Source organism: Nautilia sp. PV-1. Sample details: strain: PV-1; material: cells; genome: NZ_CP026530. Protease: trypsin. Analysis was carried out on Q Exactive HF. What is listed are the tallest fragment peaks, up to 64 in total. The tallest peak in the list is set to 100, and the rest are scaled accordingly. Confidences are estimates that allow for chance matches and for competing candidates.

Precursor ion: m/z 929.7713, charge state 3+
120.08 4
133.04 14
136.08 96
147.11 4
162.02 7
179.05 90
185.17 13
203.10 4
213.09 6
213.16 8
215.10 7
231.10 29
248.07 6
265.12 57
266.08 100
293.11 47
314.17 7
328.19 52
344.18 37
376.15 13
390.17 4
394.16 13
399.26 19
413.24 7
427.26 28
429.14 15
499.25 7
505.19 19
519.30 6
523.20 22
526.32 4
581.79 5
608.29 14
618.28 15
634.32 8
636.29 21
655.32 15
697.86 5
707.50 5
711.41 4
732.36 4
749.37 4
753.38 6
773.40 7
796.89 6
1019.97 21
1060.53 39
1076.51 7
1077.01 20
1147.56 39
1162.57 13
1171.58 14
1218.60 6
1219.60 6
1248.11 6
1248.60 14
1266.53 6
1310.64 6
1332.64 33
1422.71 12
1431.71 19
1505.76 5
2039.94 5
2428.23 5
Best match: YETEIIPVEGRPHPYEFITSYSC[Carbamidomethyl]
Confidence: good
Mods: carbamidomethylation on C23 | Calculated mass: 2786.2898 Da | Error: +0.8 ppm | Share of listed intensity explained: 61% | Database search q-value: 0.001 | Protein: Glutamine synthetase (glnA, B9L8G1) | Residues: 458-480 | Neutral mass: 2786.292 Da
Fragment assignments: 120.08 immonium F | 133.04 immonium C(cam) | 136.08 immonium Y | 179.05 y1 | 203.10 int ET-CO | 213.09 int ET-H2O | 231.10 int ET | 248.07 y2-H2O | 265.12 a2 | 266.08 y2 | 293.11 b2 | 344.18 int TEI | 376.15 b3-H2O | 390.17 int PYE | 394.16 b3 | 429.14 y3 | 505.19 b4-H2O | 523.20 b4 | 608.29 a5 | 618.28 b5-H2O | 636.29 b5 | 749.37 b6 | 1019.97 y17 2+ | 1076.51 y18 2+ | 1171.58 b20-NH3 2+ | 1248.11 y21 2+ | 1248.60 y21 2+ isotope | 1266.53 y10
Another precursor seems to contribute: IVDVVNASPETVDQLMK, 2+, precursor 929.49. Ions: 147.11 y1 | 213.16 b2 | 328.19 b3 | 427.26 b4 | 519.30 y4 | 526.32 b5 | 634.32 y5 | 711.41 b7 | 1060.53 y9 | 1147.56 y10 | 1218.60 y11 | 1332.64 y12 | 1431.71 y13